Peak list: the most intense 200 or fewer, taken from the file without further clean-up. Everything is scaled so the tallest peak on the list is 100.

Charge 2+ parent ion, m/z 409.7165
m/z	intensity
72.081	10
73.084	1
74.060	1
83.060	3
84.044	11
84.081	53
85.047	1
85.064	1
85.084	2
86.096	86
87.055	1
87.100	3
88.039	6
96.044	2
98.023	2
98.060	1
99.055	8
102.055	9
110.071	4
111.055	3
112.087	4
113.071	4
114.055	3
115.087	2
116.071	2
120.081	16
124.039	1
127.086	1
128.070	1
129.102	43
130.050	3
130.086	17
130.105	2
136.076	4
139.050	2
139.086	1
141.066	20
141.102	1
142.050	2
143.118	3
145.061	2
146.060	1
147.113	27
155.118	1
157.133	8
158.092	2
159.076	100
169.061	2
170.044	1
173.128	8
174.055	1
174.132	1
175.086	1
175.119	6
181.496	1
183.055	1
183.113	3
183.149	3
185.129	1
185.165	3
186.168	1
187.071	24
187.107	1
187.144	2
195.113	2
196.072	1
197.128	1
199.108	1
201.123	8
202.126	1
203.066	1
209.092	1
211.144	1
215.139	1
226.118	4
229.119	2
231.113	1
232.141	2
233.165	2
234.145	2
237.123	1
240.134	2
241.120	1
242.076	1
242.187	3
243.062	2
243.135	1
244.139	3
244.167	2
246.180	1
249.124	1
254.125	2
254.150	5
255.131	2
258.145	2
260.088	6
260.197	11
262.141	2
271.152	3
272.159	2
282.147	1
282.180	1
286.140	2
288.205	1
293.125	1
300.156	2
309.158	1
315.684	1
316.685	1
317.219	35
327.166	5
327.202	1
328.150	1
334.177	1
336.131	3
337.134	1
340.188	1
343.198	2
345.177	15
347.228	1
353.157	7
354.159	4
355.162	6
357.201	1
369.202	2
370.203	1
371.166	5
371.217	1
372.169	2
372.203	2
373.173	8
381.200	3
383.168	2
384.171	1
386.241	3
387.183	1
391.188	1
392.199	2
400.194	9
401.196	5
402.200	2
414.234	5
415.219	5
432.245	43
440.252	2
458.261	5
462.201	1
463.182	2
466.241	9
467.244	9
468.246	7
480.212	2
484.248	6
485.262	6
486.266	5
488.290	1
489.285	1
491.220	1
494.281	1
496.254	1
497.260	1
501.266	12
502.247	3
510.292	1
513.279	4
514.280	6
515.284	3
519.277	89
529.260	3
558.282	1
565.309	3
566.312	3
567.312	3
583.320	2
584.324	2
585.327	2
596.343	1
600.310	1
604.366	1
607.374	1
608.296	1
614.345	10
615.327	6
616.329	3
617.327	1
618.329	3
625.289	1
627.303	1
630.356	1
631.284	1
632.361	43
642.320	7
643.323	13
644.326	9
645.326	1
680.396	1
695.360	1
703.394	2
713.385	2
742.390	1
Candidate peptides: {"EGLSDAVK": "98%"}
Mods: none; Formula: C34H59N9O14; Theoretical neutral mass: 817.4181 Da; Intensity explained: 60%; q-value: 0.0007; Protein: F-box domain-containing protein (KIW84_053558, A0A9D5AGD7); Location: 126-133; Organism: Pisum sativum; Order taken from the database: E1-G2
Ions assigned: 147.113 = y1+ | 246.180 = y2+ | 317.219 = y3+ | 432.245 = y4+ | 519.277 = y5+ | 632.361 = y6+ | 316.685 = y6++ | 187.071 = b2+ | 300.156 = b3+ | 387.183 = b4+ | 129.102 = y1-H2O+ | 130.086 = y1-NH3+ | 414.234 = y4-H2O+ | 415.219 = y4-NH3+ | 501.266 = y5-H2O+ | 502.247 = y5-NH3+ | 614.345 = y6-H2O+ | 169.061 = b2-H2O+ | 282.147 = b3-H2O+ | 102.055 = a1+ | 159.076 = a2+ | 272.159 = a3+ | 173.128 = int(LS-CO) | 183.113 = int(LS-H2O) | 201.123 = int(LS) | 203.066 = int(SD) | 240.134 = int(GLS-H2O) | 258.145 = int(GLS) | 286.140 = int(DAV) | 373.173 = int(GLSD) | 72.081 = immonium V | 84.044 = immonium E-H2O | 84.081 = immonium K-NH3 | 86.096 = immonium L/I | 88.039 = immonium D | 73.084 = immonium V 13C | 85.047 = immonium E-H2O 13C | 85.084 = immonium K-NH3 13C | 87.100 = immonium L/I 13C | 130.105 = y1-H2O+ 13C | 174.132 = int(LS-CO) 13C | 202.126 = int(LS) 13C

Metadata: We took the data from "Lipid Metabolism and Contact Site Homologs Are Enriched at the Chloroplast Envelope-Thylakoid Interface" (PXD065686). The sample is from Lathyrus oleraceus. Protease for the digest: trypsin. The measurements were made on Orbitrap Eclipse.